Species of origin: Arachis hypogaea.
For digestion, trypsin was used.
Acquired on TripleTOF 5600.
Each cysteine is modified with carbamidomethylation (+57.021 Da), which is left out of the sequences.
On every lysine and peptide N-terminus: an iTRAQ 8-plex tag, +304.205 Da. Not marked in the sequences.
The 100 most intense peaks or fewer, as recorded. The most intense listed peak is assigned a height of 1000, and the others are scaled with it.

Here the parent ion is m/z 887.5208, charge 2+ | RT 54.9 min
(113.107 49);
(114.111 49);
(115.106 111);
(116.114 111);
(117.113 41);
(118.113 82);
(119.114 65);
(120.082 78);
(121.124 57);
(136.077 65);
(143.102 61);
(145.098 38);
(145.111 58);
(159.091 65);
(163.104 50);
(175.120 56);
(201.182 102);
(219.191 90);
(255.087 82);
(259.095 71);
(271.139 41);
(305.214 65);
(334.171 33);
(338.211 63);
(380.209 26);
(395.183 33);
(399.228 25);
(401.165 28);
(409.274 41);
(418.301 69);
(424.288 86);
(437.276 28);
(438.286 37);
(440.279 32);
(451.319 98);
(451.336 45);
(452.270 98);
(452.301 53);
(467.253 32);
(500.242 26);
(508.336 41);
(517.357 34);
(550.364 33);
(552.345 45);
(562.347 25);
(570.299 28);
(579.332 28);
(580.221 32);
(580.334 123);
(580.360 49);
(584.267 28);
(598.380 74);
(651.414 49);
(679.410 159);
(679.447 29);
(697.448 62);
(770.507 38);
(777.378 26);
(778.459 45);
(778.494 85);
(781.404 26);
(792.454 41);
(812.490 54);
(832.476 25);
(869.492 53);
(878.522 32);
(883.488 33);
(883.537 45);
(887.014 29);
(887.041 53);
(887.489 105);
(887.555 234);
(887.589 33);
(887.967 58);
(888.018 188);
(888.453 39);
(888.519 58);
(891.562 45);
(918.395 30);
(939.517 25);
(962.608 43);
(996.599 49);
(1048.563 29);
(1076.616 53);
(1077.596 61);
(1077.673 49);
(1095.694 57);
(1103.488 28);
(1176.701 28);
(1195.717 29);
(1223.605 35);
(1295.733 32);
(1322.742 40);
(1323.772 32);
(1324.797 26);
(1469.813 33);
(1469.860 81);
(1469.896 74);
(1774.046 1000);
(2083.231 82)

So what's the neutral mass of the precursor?
That works out to 1773.027 Da: (m/z − 1.00728) × 2.

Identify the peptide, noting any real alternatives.
FQVVLADVFK
Assignment confidence: confident

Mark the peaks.
ion	m/z
reporter ion	113.107
reporter ion	114.111
reporter ion	115.106
reporter ion	116.114
reporter ion	117.113
reporter ion	118.113
reporter ion	119.114
intact tag	305.214
internal-VLAD	399.228
a1	424.288
y1	451.319
b1	452.270
a2	552.345
b2-H2O	562.347
b2	580.334
y2	598.380
a3	651.414
b3	679.410
y3-H2O	679.447
y3	697.448
b4	778.459
y4	812.490
p-H2O(2+)	878.522
y5	883.537
b5	891.562
b6	962.608
y6	996.599
b7	1077.596
y7-H2O	1077.673
y7	1095.694
b8	1176.701
b9	1323.772
b9+i	1324.797

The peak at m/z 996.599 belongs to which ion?
The ion y6 gives the peak at m/z 996.599; it corresponds to the last 6 residues (LADVFK), charge 1+.